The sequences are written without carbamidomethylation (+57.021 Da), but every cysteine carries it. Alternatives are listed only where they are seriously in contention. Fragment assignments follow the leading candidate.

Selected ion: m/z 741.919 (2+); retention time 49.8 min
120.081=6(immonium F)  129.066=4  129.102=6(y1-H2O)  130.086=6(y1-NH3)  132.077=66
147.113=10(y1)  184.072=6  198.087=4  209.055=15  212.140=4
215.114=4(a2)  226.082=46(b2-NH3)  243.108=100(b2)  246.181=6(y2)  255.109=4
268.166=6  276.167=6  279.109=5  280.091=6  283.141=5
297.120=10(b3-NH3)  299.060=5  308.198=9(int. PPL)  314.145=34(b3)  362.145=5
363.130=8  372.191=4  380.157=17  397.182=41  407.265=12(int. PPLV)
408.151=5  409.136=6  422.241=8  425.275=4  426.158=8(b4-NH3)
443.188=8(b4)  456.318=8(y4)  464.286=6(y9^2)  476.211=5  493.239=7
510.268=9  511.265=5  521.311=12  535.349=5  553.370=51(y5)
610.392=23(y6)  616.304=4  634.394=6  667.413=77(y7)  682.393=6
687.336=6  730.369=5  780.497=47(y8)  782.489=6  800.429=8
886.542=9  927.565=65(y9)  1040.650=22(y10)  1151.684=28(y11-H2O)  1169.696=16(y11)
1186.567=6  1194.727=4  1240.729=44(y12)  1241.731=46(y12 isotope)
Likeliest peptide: NQAT(fo)IFLGGPPLVK - fairly high
PTMs: formylation on T4
Chemical formula: C69H111N17O19
Theoretical neutral mass: 1481.8242 Da
Share of listed intensity explained: 68%
Cleavages seen: 11 of 13
Protein: Propionyl CoA carboxylase beta subunit (lpg1827, Q5ZUH1)
Species: Legionella pneumophila
Order not shown by the fragments: N1-Q2, P11-L12

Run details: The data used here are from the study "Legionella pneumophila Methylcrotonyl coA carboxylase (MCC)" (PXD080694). The study's record names Legionella pneumophila subsp. pneumophila and Legionella pneumophila subsp. pneumophila str. Philadelphia 1. The sample: strain: Philadelphia 1 (ATCC 33152); extract: StrepXT affinity purification, SDS-PAGE gel band. The peptides result from digestion with trypsin. Spectra were acquired on Orbitrap Exploris 240.